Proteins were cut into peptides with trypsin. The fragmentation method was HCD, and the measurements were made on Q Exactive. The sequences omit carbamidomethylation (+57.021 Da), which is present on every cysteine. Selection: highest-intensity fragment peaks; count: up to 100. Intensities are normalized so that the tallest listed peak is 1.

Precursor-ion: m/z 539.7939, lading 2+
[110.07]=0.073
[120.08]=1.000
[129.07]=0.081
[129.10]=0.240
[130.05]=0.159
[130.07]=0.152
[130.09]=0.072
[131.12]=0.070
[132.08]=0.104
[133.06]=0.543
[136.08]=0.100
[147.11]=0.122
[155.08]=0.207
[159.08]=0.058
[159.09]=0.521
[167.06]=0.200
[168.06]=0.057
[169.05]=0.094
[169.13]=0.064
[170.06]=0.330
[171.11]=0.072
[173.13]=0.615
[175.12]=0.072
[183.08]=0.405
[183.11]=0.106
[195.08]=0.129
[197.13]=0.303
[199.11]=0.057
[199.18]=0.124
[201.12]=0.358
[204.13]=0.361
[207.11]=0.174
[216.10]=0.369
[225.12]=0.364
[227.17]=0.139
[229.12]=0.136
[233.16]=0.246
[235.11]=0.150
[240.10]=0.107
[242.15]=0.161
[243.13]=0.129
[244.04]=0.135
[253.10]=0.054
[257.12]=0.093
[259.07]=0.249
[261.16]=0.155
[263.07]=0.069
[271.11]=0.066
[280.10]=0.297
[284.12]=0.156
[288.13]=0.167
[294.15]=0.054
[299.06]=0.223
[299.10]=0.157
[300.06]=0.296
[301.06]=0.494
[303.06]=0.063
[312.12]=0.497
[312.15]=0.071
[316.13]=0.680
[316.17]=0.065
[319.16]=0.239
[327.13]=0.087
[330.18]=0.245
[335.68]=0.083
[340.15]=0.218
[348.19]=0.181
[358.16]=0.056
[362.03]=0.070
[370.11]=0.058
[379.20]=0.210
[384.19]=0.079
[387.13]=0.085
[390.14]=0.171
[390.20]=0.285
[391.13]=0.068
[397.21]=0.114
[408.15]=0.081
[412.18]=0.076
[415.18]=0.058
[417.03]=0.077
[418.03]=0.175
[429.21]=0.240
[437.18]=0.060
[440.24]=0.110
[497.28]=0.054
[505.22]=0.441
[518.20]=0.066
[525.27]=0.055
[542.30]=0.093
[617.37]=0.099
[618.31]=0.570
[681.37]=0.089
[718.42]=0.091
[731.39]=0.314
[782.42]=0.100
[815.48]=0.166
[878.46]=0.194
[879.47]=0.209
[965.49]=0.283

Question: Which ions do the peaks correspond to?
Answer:
m/z 120.08: imm F
m/z 129.10: y1-H2O
m/z 130.09: y1-NH3
m/z 147.11: y1
m/z 173.13: a2
m/z 183.11: b2-H2O
m/z 201.12: b2
m/z 204.13: y2
m/z 319.16: y3
m/z 330.18: b3-H2O
m/z 348.19: b3
m/z 390.20: y4
m/z 415.18: int(IDAD)
m/z 505.22: y5
m/z 618.31: y6
m/z 731.39: y7
m/z 878.46: y8
m/z 879.47: y8 M+1
m/z 965.49: y9

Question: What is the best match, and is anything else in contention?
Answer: ISFLIDADGK (confidence 0.99)